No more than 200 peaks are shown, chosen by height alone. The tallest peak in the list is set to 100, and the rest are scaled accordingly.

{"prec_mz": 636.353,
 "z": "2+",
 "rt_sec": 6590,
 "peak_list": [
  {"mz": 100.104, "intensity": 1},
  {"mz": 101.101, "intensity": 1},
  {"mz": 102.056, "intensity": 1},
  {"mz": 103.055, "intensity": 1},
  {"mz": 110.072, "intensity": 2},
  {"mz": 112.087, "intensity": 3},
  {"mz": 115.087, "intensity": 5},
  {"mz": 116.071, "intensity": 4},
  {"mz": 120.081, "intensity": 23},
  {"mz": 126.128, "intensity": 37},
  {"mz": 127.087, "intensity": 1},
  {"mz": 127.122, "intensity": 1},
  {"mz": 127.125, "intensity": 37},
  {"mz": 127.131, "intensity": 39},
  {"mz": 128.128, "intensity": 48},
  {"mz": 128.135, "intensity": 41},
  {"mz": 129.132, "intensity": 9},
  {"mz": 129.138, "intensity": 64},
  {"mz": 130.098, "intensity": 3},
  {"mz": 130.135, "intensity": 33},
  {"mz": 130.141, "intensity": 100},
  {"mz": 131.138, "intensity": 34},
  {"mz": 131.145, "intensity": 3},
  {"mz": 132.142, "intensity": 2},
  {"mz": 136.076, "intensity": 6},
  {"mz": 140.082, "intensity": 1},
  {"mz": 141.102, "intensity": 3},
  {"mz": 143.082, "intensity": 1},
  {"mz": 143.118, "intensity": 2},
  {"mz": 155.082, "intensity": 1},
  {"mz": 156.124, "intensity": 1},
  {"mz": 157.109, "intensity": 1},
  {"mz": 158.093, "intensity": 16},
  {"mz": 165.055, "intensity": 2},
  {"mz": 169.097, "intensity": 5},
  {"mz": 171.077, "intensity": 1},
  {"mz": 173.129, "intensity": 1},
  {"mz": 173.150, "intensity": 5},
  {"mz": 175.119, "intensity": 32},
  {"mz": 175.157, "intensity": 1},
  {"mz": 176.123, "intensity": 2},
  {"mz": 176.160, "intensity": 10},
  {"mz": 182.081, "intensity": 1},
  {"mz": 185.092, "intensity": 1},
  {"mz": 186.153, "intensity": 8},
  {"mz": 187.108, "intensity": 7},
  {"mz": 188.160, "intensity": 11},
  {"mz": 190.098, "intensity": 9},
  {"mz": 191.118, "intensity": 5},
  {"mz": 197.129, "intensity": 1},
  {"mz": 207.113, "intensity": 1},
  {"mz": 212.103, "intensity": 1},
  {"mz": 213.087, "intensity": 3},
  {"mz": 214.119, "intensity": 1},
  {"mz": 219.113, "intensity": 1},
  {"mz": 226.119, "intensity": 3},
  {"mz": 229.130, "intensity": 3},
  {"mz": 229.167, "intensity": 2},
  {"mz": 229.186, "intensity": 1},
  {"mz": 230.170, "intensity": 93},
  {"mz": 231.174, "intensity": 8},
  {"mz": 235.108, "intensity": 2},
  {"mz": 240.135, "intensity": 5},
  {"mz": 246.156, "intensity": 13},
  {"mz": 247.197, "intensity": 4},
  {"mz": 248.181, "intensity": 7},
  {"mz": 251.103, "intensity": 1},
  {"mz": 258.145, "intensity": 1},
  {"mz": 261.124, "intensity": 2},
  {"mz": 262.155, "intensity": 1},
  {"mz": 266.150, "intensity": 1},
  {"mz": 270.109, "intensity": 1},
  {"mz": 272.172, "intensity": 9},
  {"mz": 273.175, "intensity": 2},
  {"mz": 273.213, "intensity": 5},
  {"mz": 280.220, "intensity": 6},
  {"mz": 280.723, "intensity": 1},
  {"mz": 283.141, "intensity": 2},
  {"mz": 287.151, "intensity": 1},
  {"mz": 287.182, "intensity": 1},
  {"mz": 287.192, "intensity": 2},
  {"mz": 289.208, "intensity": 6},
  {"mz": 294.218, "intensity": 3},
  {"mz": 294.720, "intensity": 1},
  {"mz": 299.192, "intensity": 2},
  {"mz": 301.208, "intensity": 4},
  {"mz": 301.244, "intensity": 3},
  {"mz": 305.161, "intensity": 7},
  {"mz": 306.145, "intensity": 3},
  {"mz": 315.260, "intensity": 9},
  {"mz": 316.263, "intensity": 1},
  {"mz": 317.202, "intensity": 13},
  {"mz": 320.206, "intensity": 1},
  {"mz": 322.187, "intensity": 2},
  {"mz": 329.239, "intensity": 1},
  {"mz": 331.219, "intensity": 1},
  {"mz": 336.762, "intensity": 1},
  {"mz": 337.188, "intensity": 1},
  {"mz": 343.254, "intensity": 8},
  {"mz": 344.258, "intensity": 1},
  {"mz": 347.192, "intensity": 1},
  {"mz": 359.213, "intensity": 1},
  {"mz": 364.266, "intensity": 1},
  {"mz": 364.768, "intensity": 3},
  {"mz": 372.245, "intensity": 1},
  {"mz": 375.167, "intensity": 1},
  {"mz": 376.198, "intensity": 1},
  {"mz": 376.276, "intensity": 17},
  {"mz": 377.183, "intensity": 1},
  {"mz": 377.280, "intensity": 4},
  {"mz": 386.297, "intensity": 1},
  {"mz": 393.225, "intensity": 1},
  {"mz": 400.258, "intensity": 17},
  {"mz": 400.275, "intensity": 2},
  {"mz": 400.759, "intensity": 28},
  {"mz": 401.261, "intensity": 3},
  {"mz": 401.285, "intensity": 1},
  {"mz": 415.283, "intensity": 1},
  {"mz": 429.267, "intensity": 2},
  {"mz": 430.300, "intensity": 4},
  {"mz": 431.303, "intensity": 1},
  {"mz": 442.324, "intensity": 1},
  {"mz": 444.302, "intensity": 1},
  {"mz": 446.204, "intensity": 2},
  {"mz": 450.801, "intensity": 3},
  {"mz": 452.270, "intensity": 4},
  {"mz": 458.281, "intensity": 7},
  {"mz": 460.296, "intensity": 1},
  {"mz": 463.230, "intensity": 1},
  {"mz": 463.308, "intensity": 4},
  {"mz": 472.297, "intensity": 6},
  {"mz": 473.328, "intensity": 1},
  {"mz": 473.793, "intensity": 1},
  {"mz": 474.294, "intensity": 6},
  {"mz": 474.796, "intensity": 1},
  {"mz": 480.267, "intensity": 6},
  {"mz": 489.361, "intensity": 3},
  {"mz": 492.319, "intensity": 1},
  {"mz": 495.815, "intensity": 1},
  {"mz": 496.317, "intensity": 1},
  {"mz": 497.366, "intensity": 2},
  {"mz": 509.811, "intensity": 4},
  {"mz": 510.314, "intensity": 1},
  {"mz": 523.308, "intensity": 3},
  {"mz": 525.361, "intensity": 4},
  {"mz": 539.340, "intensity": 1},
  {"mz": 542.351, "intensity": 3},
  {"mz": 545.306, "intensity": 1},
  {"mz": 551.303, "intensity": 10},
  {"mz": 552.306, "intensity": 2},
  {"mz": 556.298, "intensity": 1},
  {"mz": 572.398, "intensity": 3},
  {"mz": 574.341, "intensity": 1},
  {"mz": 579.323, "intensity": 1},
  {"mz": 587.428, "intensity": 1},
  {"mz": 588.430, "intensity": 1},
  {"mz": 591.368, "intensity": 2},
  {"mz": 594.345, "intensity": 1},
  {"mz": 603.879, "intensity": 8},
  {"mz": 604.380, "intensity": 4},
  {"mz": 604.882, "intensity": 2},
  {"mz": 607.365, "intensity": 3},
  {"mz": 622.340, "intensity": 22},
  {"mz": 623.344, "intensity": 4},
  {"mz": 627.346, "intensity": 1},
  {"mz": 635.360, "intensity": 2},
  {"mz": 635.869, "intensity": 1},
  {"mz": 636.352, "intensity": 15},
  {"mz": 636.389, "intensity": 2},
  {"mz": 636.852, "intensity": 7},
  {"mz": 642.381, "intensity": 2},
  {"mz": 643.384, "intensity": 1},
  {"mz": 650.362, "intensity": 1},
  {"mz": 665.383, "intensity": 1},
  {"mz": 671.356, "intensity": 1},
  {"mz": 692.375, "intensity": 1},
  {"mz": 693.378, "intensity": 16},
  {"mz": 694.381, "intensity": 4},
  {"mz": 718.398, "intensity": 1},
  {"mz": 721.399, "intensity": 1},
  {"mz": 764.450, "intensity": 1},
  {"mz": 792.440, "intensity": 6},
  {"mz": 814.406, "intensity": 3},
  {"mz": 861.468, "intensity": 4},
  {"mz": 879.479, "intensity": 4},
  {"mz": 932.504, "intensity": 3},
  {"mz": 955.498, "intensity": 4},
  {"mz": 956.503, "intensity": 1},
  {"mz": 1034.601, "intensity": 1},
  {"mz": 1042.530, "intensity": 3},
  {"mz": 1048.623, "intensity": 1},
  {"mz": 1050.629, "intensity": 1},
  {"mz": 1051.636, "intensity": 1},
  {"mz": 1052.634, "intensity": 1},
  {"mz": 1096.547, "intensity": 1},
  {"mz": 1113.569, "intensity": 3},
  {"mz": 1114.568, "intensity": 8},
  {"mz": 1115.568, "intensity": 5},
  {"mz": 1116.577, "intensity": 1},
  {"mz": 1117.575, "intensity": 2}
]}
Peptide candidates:
  [+229.1629]-SYAAAVSAFR (confidence 0.99)
Mods: a TMT 6/10/11-plex tag on the N-terminus | Elemental formula: C55[13C]4H91N14[15N]O16 | Calculated monoisotopic mass: 1270.6873 Da | Explained intensity: 65% | Bonds covered: 9 of 9 | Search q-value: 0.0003 | Precursor neutral mass: 1270.691 Da
Peak assignments:
112.09 → immonium R-NH3
120.08 → immonium F
126.13 → tag reporter
127.12 → tag reporter
127.13 → tag reporter
127.13 → tag reporter
128.13 → tag reporter
128.14 → tag reporter
129.13 → tag reporter
129.14 → tag reporter
130.14 → tag reporter
130.14 → tag reporter
131.14 → tag reporter
131.15 → tag reporter
132.14 → tag reporter+i
136.08 → immonium Y
157.11 → y1-H2O
158.09 → y1-NH3
175.12 → y1
176.12 → y1+i
214.12 → internal AAA
230.17 → intact tag
231.17 → intact tag+i
240.14 → internal AVS-H2O
258.15 → internal AVS
289.21 → a1
305.16 → y2-NH3
306.15 → internal YAA
317.20 → b1
322.19 → y2
376.20 → y3-NH3
377.18 → internal YAAA
393.23 → y3
452.27 → a2
463.23 → y4-NH3
480.27 → b2
523.31 → a3
551.30 → b3
552.31 → b3+i
579.32 → y5
594.35 → a4
622.34 → b4
623.34 → b4+i
627.35 → p-H2O^2
636.35 → p^2
636.85 → p^2+i
650.36 → y6
665.38 → a5
693.38 → b5
694.38 → b5+i
721.40 → y7
764.45 → a6
792.44 → b6
861.47 → b7-H2O
879.48 → b7
932.50 → b8-H2O
955.50 → y9
956.50 → y9+i

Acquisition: Digestion protease: trypsin. How were the spectra acquired? On Q Exactive HF, using HCD.